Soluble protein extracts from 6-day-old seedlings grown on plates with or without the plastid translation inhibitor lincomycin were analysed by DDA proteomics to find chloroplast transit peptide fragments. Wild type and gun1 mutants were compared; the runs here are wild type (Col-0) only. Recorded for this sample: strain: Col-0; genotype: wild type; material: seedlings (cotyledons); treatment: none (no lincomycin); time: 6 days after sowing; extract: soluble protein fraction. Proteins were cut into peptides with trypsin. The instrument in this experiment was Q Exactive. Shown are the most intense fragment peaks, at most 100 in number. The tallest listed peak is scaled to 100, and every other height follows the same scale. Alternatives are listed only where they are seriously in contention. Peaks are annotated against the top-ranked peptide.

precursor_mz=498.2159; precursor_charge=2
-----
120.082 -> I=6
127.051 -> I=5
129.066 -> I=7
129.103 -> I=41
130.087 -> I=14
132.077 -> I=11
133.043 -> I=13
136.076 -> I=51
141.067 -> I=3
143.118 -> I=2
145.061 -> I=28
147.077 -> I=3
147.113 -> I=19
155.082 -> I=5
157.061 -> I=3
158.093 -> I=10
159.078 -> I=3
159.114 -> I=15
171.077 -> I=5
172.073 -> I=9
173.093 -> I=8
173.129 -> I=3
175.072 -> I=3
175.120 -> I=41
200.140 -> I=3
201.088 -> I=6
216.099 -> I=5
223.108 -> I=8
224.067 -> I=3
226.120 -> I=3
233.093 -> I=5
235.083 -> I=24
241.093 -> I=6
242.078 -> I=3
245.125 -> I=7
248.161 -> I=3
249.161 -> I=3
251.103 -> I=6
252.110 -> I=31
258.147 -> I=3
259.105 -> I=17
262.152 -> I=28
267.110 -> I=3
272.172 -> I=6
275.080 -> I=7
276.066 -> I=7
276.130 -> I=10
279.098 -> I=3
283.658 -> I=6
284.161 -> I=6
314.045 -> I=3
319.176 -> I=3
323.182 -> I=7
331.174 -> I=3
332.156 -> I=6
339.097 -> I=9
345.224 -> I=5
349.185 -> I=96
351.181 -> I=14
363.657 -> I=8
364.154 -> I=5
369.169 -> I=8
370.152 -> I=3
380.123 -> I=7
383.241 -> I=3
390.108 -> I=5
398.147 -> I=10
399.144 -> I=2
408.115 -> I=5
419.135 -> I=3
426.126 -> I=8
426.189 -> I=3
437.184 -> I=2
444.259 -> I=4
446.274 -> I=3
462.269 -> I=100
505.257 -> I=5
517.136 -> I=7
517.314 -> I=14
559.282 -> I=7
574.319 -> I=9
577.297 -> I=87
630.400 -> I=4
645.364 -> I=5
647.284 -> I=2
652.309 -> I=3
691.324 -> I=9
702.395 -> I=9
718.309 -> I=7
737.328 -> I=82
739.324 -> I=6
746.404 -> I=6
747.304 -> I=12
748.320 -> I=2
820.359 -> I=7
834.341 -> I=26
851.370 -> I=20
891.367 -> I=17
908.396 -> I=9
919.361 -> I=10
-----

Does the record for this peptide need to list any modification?
Yep: carbamidomethylation on C4.

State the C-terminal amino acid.
The residue is arginine (R).

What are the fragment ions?
175.120 y1 +R, 262.152 y2 +S, 349.185 y3 +S, 462.269 y4 +L, 577.297 y5 +D, 737.328 y6 +C[+57.0215], 369.169 y6²⁺, 851.370 y7 +N, 426.189 y7²⁺, 908.396 y8 +G, 145.061 b2 +SG, 259.105 b3 +N, 419.135 b4 +C[+57.0215], 158.093 y1-NH3, 245.125 y2-NH3, 331.174 y3-H2O, 332.156 y3-NH3, 444.259 y4-H2O, 559.282 y5-H2O, 834.341 y7-NH3, 891.367 y8-NH3, 127.051 b2-H2O, 241.093 b3-H2O, 242.078 b3-NH3, 517.136 b5-NH3, 147.077 int(SS-CO), 157.061 int(SS-H2O), 172.073 int(GN), 175.072 int(SS), 275.080 int(NC[+57.0215]), 276.066 int(C[+57.0215]D), 390.108 int(NC[+57.0215]D), 133.043 C(cam) immonium

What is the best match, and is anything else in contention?
SGNC[+57.0215]DLSSR
Match confidence: confident, 99%

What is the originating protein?
(thale cress) hypothetical protein (AT9943_LOCUS14718, A0A7G2EZS6), residues 531 to 539 (not unique: other genes encoding it, 4).

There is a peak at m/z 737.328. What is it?
At m/z 737.328 the ion is y6, which denotes the last 6 residues (CDLSSR), charge 1+.

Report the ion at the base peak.
The signal at m/z 462.269 corresponds to y4, namely the last 4 residues (LSSR), charge 1+.